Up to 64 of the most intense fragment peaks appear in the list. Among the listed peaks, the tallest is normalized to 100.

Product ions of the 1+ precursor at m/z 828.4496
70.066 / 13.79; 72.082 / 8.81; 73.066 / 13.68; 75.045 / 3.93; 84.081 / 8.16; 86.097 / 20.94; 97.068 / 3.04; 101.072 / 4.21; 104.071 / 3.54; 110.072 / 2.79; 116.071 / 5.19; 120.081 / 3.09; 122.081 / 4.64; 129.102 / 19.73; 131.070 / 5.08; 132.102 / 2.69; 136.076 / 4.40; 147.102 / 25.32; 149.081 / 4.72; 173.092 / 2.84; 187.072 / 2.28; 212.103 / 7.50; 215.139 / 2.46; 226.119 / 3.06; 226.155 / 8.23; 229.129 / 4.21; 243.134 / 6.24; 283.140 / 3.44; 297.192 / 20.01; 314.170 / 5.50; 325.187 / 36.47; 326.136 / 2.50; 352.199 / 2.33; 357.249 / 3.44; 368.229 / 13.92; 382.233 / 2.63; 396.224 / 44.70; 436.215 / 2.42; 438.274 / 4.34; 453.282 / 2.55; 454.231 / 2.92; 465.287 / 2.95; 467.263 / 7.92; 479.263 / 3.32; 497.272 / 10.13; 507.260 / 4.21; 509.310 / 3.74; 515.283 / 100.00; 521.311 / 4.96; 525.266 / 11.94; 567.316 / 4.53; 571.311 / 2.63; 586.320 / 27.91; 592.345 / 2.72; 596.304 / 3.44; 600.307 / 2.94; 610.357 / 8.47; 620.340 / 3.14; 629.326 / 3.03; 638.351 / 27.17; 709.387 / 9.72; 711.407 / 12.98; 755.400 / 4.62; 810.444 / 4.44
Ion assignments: 515.283 (y6) | 586.320 (y7) | 243.134 (b2) | 314.170 (b3) | 525.266 (b6) | 638.351 (b7) | 709.387 (b8) | 173.092 (y2-H2O) | 497.272 (y6-H2O) | 507.260 (b6-H2O) | 620.340 (b7-H2O) | 215.139 (a2) | 610.357 (a7) | 212.103 (int(PGG)) | 226.119 (int(APG)) | 283.140 (int(APGG)) | 325.187 (int(PGGI)) | 396.224 (int(PGGIA)) | 70.066 (immonium P) | 86.097 (immonium L/I)
Leading candidate: LEAPGGIAT 0.99
Calculated monoisotopic mass: 827.4389 Da | Matched intensity: 57% | Bond coverage: 5 of 8 | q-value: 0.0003 | From protein: COP9 signalosome complex subunit 8 (COPS8, Q99627) | Location: 25-33 | Protein's organism: Homo sapiens | Precursor neutral mass: 827.442 Da

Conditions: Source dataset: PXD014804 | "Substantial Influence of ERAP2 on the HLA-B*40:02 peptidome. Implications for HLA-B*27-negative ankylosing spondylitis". Sample origin: Homo sapiens. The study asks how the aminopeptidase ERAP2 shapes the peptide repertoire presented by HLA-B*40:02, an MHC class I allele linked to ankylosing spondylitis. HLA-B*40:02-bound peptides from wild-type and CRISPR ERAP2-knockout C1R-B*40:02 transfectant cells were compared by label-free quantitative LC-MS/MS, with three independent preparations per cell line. The sample: strain: HMy2.C1R transfected with HLA-B*40:02; material: B lymphoblastoid cells; extract: HLA class I-bound peptides (W6/32 immunoaffinity, acid elution). No enzymatic digestion preceded the measurement of these peptides. The spectra come from Q Exactive, and fragmentation was by HCD.